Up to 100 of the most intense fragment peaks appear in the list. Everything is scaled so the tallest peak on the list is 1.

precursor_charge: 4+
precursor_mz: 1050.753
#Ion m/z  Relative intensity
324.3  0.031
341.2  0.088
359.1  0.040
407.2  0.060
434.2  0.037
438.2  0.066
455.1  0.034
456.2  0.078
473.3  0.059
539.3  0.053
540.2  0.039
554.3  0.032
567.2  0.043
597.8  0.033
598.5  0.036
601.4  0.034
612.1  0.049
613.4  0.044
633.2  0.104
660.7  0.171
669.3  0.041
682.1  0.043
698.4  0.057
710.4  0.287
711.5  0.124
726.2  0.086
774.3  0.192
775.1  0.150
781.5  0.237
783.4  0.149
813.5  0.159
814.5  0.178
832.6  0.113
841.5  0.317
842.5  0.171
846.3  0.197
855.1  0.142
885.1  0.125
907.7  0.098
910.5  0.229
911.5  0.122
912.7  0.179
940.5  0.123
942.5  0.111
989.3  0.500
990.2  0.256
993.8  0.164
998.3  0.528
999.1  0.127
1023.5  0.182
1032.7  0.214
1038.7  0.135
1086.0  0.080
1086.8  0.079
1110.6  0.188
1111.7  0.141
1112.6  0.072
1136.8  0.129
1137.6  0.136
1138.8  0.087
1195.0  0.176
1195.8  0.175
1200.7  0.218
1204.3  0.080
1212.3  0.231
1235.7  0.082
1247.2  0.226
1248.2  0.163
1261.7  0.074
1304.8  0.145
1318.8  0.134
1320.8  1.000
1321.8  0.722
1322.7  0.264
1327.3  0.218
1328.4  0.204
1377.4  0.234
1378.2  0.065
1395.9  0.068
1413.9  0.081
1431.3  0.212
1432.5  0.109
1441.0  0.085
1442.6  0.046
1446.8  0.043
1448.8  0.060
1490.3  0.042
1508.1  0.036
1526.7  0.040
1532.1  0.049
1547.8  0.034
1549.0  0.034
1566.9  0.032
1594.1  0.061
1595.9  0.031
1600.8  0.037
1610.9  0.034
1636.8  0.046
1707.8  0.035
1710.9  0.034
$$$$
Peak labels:
* 613.4 = y4
* 710.4 = y5 +P
* 781.5 = y6 +A
* 910.5 = y7 +E
* 1023.5 = y8 +I
* 1110.6 = y9 +S
* 1320.8 = y11 +PI
* 1448.8 = y12 +K
* 1547.8 = y13 +V
* 1200.7 = y32+++
* 359.1 = b3 +NPF
* 473.3 = b4 +N
* 601.4 = b5 +K
* 698.4 = b6 +P
* 813.5 = b7 +N[Deamidated]
* 407.2 = b7++
* 855.1 = b15++
* 1327.3 = b24++
* 1441.0 = b26++ +VK
* 341.2 = b3-H2O
* 1038.7 = b19-H2O++
* 711.5 = y5 isotope
* 911.5 = y7 isotope
* 1111.7 = y9 isotope
* 1321.8 = y11 isotope
* 1549.0 = y13 isotope
Best match: NPFNKPN[Deamidated]IETGENHN[Deamidated]GQSISNENDVKPISIEAPQFYR, 20%; alternatively NPFNKPNIETGENHN[Deamidated]GQSISN[Deamidated]ENDVKPISIEAPQFYR, 15%; alternatively NPFNKPNIETGENHN[Deamidated]GQSISNEN[Deamidated]DVKPISIEAPQFYR, 15%; alternatively NPFNKPN[Deamidated]IETGENHNGQSISN[Deamidated]ENDVKPISIEAPQFYR, 10%
These differ only in where the modification sits.

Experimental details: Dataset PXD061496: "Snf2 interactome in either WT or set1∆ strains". Sample source (organism): Saccharomyces cerevisiae. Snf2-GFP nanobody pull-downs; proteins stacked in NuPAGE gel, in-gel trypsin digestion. Sample conditions: material: Snf2-GFP affinity purification; extract: GFP nanobody pull-down, in-gel trypsin digest. Digestion protease: trypsin. The mass spectrometer was Orbitrap Fusion. MS2 resolution: low (0.5 m/z tolerance).